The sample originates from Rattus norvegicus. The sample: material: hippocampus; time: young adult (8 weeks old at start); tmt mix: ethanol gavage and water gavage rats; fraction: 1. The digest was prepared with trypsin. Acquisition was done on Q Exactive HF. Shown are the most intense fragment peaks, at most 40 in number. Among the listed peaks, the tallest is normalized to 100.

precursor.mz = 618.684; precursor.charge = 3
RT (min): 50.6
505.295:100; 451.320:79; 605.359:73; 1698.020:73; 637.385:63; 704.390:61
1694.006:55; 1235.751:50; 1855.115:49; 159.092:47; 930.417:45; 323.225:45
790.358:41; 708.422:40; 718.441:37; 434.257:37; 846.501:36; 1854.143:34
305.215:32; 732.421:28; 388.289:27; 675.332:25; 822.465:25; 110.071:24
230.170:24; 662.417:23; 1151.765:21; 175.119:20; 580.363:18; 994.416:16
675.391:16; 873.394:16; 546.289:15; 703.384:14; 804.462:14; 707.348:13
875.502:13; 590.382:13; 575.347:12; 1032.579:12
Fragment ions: immonium W = 159.092; cleaved tag = 305.215; y1 = 451.320; y2 = 580.363; b3 = 605.359; y3 = 637.385; y4 = 708.422; b4 = 718.441; y5-H2O = 804.462; y5 = 822.465; b5 = 846.501; b6 = 1032.579
Assignment: K[TMTpro]GDLQWNAGEK[TMTpro] [98%]
Mods: a TMTpro tag on K1 and a TMTpro tag on K11 | Chemical formula: C70[13C]14H134N18[15N]4O24 | Calculated monoisotopic mass: 1853.0292 Da | Cleavages seen: 8 of 10 | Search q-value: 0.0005 | Source protein: Clathrin coat assembly protein AP180 (Snap91, Q05140) | Species: Rattus norvegicus